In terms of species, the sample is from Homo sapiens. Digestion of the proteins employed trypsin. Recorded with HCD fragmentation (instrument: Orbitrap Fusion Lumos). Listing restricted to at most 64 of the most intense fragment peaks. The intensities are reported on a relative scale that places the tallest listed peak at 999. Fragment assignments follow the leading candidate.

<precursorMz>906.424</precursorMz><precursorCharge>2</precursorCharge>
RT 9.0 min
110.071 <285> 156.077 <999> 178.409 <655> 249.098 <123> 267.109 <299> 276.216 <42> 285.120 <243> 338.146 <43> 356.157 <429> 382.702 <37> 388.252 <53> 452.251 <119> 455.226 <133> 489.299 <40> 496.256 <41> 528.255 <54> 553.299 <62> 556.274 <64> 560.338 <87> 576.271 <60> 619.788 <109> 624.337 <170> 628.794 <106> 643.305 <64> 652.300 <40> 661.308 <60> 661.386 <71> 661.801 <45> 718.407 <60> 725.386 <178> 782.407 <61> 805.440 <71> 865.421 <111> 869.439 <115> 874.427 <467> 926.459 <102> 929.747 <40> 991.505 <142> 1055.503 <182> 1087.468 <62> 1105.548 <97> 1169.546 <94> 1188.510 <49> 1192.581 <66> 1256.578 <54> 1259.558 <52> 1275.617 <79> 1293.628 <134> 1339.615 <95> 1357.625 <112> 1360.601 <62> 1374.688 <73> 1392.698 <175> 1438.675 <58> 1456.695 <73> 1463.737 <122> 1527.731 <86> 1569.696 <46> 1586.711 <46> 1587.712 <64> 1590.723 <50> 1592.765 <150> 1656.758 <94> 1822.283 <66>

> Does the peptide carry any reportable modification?
Yes. To report: a TMTpro tag on the N-terminus and oxidation on M1.

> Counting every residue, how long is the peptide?
The peptide has 15 residues.

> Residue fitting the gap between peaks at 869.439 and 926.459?
The gap is 57.020, which matches glycine (G), residue mass 57.021.

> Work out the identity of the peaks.
y1 = 156.077 | y2 = 285.120 | y3 = 356.157 | y4 = 455.226 | y5 = 556.274 | y6 = 643.305 | y11 = 1087.468 | y12 = 1188.510 | y13 = 1259.558 | y14 = 1360.601 | b1 = 452.251 | b2 = 553.299 | b3 = 624.337 | b4 = 725.386 | b5 = 782.407 | b6 = 869.439 | b7 = 926.459 | b8 = 1055.503 | b9 = 1169.546 | b10 = 1256.578 | b11 = 1357.625 | b12 = 1456.695 | b13 = 1527.731 | y2-H2O = 267.109 | y3-H2O = 338.146 | b2-CH4SO = 489.299 | b3-CH4SO = 560.338 | b4-CH4SO = 661.386 | b5-CH4SO = 718.407 | b6-CH4SO = 805.440 | b8-CH4SO = 991.505 | b9-CH4SO = 1105.548 | b10-CH4SO = 1192.581 | b11-CH4SO = 1293.628 | b11-H2O = 1339.615 | b12-CH4SO = 1392.698 | b12-H2O = 1438.675 | b13-CH4SO = 1463.737 | parent-CH4SO^2 = 874.427 | Imm-H = 110.071

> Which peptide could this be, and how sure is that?
(+304.21)-M(+15.99)TATGSGENSTVAEH, high